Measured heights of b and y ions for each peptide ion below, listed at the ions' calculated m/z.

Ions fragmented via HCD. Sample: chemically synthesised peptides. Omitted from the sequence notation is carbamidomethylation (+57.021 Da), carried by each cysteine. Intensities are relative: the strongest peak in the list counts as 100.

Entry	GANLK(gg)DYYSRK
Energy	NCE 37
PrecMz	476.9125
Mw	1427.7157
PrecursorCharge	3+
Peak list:
- 129.066 50% <b2>
- 147.113 12% <y1>
- 195.627 2% <y3^2+>
- 243.109 31% <b3>
- 277.158 8% <y4^2+>
- 303.214 10% <y2>
- 356.193 7% <b4>
- 358.690 14% <y5^2+>
- 390.246 84% <y3>
- 416.203 10% <y6^2+>
- 537.272 34% <y7^2+>
- 553.309 100% <y4>
- 593.814 20% <y8^2+>
- 598.331 1% <b5>
- 650.836 3% <y9^2+>
- 713.358 2% <b6>
- 716.373 77% <y5>
- 831.400 100% <y6>
- 1073.537 22% <y7>
- 1186.621 2% <y8>

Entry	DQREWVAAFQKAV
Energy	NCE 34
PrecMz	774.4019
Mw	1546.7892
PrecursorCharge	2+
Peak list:
- 118.086 3% <y1>
- 189.123 8% <y2>
- 244.093 5% <b2>
- 317.218 66% <y3>
- 400.194 9% <b3>
- 407.696 7% <b6^2+>
- 443.214 22% <b7^2+>
- 445.277 9% <y4>
- 478.733 23% <b8^2+>
- 529.237 9% <b4>
- 552.267 6% <b9^2+>
- 592.345 5% <y5>
- 663.382 4% <y6>
- 680.344 2% <b11^2+>
- 715.316 20% <b5>
- 715.862 80% <b12^2+>
- 716.888 15% <y12^2+>
- 734.420 6% <y7>
- 814.384 36% <b6>
- 833.488 1% <y8>
- 885.421 51% <b7>
- 956.458 100% <b8>
- 1103.527 64% <b9>
- 1231.585 69% <b10>
- 1359.680 3% <b11>

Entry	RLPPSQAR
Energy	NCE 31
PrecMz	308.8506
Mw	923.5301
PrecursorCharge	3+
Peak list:
- 175.119 55% <y1>
- 184.126 13% <b3^2+>
- 232.653 3% <b4^2+>
- 246.156 69% <y2>
- 270.192 3% <b2>
- 276.169 3% <b5^2+>
- 279.653 5% <y5^2+>
- 367.245 100% <b3>
- 374.215 50% <y3>
- 461.247 57% <y4>
- 551.330 9% <b5>
- 558.299 11% <y5>

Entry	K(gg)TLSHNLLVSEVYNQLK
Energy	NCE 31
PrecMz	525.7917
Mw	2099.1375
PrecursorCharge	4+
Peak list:
- 147.113 7% <y1>
- 260.197 6% <y2>
- 333.184 10% <y5^2+>
- 344.193 1% <b2>
- 382.719 5% <y6^2+>
- 388.255 6% <y3>
- 398.209 15% <b6^2+>
- 446.245 2% <b11^3+>
- 447.240 1% <y7^2+>
- 454.751 48% <b7^2+>
- 502.298 42% <y4>
- 511.293 62% <b8^2+>
- 560.827 32% <b9^2+>
- 586.325 2% <y15^3+>
- 604.343 15% <b10^2+>
- 665.362 100% <y5>
- 668.865 17% <b11^2+>
- 681.368 2% <b5>
- 718.399 6% <b12^2+>
- 764.430 28% <y6>
- 795.411 3% <b6>
- 893.473 6% <y7>
- 908.495 13% <b7>
- 980.505 6% <y8>
- 1021.579 15% <b8>
- 1120.647 4% <b9>

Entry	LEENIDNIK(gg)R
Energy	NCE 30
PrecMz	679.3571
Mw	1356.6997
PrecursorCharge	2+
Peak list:
- 175.119 19% <y1>
- 243.134 50% <b2>
- 372.177 11% <b3>
- 417.257 19% <y2>
- 436.751 2% <y6^2+>
- 486.219 16% <b4>
- 493.773 3% <y7^2+>
- 530.341 10% <y3>
- 558.294 9% <y8^2+>
- 599.304 7% <b5>
- 622.815 7% <y9^2+>
- 644.384 32% <y4>
- 714.330 1% <b6>
- 759.411 100% <y5>
- 828.373 1% <b7>
- 872.495 33% <y6>
- 941.457 2% <b8>
- 986.538 41% <y7>
- 1115.580 46% <y8>
- 1244.623 6% <y9>

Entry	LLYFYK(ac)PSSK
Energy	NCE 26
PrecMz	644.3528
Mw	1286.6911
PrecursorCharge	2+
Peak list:
- 147.113 3% <y1>
- 227.175 54% <b2>
- 234.145 3% <y2>
- 321.177 1% <y3>
- 376.203 2% <y6^2+>
- 390.239 20% <b3>
- 418.230 57% <y4>
- 449.737 6% <y7^2+>
- 531.269 34% <y8^2+>
- 537.307 3% <b4>
- 587.811 6% <y9^2+>
- 588.335 22% <y5>
- 700.370 1% <b5>
- 751.398 61% <y6>
- 870.476 4% <b6>
- 898.467 60% <y7>
- 1061.530 100% <y8>
- 1174.614 7% <y9>

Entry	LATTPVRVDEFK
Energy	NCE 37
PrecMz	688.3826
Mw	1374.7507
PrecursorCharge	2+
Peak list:
- 147.113 47% <y1>
- 185.128 46% <b2>
- 286.176 12% <b3>
- 294.181 41% <y2>
- 423.224 4% <y3>
- 495.274 13% <y8^2+>
- 545.798 4% <y9^2+>
- 596.322 10% <y10^2+>
- 631.841 5% <y11^2+>
- 739.446 4% <b7>
- 953.541 29% <b9>
- 989.541 100% <y8>
- 1082.584 39% <b10>
- 1090.589 12% <y9>
- 1191.637 34% <y10>
- 1262.674 16% <y11>

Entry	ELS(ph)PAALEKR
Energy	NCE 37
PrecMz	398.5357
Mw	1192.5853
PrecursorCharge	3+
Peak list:
- 152.111 3% <y2^2+>
- 175.119 68% <y1>
- 243.134 4% <b2>
- 273.174 10% <y4^2+>
- 303.214 80% <y2>
- 308.692 18% <y5^2+>
- 344.211 14% <y6^2+>
- 392.737 12% <y7^2+>
- 432.257 67% <y3>
- 545.341 54% <y4>
- 616.378 100% <y5>
- 687.415 58% <y6>
- 784.468 4% <y7>

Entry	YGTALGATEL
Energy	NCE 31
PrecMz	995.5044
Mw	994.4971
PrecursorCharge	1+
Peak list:
- 221.092 24% <b2>
- 322.140 99% <b3>
- 362.192 43% <y3>
- 393.177 100% <b4>
- 506.261 47% <b5>
- 563.282 28% <b6>
- 603.335 56% <y6>
- 864.410 24% <b9>

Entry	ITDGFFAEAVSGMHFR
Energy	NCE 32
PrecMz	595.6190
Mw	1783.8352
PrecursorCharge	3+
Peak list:
- 175.119 11% <y1>
- 215.139 32% <b2>
- 230.127 2% <y3^2+>
- 322.187 12% <y2>
- 324.158 3% <y5^2+>
- 330.166 2% <b3>
- 367.674 11% <y6^2+>
- 387.187 3% <b4>
- 417.208 5% <y7^2+>
- 452.727 6% <y8^2+>
- 459.246 16% <y3>
- 517.248 7% <y9^2+>
- 534.256 4% <b5>
- 552.766 13% <y10^2+>
- 590.287 8% <y4>
- 626.301 16% <y11^2+>
- 647.308 38% <y5>
- 681.324 2% <b6>
- 699.835 5% <y12^2+>
- 728.346 9% <y13^2+>
- 734.340 100% <y6>
- 752.361 2% <b7>
- 785.859 12% <y14^2+>
- 833.409 49% <y7>
- 836.383 11% <y15^2+>
- 881.404 3% <b8>
- 904.446 52% <y8>
- 952.441 2% <b9>
- 1033.488 42% <y9>
- 1104.526 40% <y10>
- 1251.594 19% <y11>

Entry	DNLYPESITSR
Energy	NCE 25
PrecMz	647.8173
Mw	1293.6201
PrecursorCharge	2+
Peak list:
- 230.077 36% <b2>
- 343.161 54% <b3>
- 363.199 2% <y3>
- 395.209 9% <y7^2+>
- 476.740 6% <y8^2+>
- 506.225 9% <b4>
- 563.315 3% <y5>
- 692.357 2% <y6>
- 789.410 100% <y7>
- 952.473 19% <y8>
- 1065.557 3% <y9>

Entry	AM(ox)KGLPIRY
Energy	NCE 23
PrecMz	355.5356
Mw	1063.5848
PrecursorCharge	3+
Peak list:
- 182.081 1% <y1>
- 219.080 3% <b2>
- 259.144 5% <b5^2+>
- 274.663 94% <y4^2+>
- 307.670 3% <b6^2+>
- 338.182 10% <y2>
- 347.175 2% <b3>
- 404.196 11% <b4>
- 423.763 4% <y7^2+>
- 451.266 28% <y3>
- 497.281 10% <y8^2+>
- 517.280 19% <b5>
- 548.319 100% <y4>
- 661.403 1% <y5>
- 718.425 2% <y6>

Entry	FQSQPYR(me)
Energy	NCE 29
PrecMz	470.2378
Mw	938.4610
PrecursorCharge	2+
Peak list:
- 189.135 11% <y1>
- 276.134 24% <b2>
- 352.198 2% <y2>
- 363.166 3% <b3>
- 449.251 34% <y3>
- 577.309 8% <y4>
- 664.341 100% <y5>
- 792.400 7% <y6>